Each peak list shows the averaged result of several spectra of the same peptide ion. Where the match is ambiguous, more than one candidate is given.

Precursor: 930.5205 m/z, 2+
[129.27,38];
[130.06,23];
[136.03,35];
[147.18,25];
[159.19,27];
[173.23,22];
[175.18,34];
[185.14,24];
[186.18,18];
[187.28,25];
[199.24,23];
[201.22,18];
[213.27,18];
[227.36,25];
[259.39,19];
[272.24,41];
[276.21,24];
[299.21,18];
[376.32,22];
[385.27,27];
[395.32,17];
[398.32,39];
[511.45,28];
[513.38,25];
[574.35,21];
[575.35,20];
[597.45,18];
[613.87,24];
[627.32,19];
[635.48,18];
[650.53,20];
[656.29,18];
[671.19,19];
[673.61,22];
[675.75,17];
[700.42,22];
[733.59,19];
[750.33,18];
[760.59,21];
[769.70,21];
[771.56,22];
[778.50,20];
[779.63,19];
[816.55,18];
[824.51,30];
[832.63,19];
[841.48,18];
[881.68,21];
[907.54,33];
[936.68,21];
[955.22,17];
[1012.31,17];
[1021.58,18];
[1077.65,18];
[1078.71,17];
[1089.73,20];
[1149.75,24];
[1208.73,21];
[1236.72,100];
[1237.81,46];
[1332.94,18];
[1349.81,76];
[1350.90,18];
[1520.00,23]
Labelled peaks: 175.18 -> y1 | 272.24 -> y2 | 385.27 -> y3 | 513.38 -> y5 | 650.53 -> y6 | 778.50 -> y7 | 907.54 -> y8 | 1149.75 -> y10 | 1236.72 -> y11 | 1349.81 -> y12 | 1520.00 -> y14 | 824.51 -> y15++ | 213.27 -> b2 | 398.32 -> b4 | 511.45 -> b5 | 936.68 -> b9-NH3 | 185.14 -> a2 | 760.59 -> y14++ or y7-H2O | 1237.81 -> y11 isotope | 1350.90 -> y12 isotope
Assignment: IVQGIISELEQHGALPR
How sure: very strong, 99%
Mods: none | Formula: C82H138N24O25 | Calculated monoisotopic mass: 1859.0265 Da | Intensity explained: 42% | Cleavages seen: 13 of 16

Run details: The sample was prepared from Zea mays. Spectra were acquired by HCD fragmentation. Expect fragment mass errors of up to 0.5 m/z.